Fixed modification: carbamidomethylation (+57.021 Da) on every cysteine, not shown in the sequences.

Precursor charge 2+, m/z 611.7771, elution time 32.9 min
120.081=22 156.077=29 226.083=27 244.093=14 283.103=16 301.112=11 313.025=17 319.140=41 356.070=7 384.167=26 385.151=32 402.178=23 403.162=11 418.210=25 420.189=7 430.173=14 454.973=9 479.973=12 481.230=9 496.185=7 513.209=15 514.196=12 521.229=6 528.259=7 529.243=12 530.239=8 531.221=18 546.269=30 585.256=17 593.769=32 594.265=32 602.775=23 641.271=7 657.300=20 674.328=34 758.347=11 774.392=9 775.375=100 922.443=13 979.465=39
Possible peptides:
- ENGFTQQVYH 99%
Calculated monoisotopic mass: 1221.5415 Da; Precursor error: -1.5 ppm; Share of listed intensity explained: 65%; Cleavages seen: 8 of 9; Order not shown by the fragments: E1-N2
Interpreted peaks: 156.077 (y1), 319.140 (y2), 418.210 (y3), 546.269 (y4), 674.328 (y5), 775.375 (y6), 922.443 (y7), 979.465 (y8), 244.093 (b2), 301.112 (b3), 528.259 (y4-18), 529.243 (y4-17), 657.300 (y5-17), 758.347 (y6-17), 481.230 (y8-18^2), 226.083 (b2-18), 283.103 (b3-18), 430.173 (b4-18), 531.221 (b5-18), 602.775 (precursor-18^2), 420.189 (int NGFT), 120.081 (imm F)

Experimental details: Origin (species): Homo sapiens. The method of fragmentation was HCD.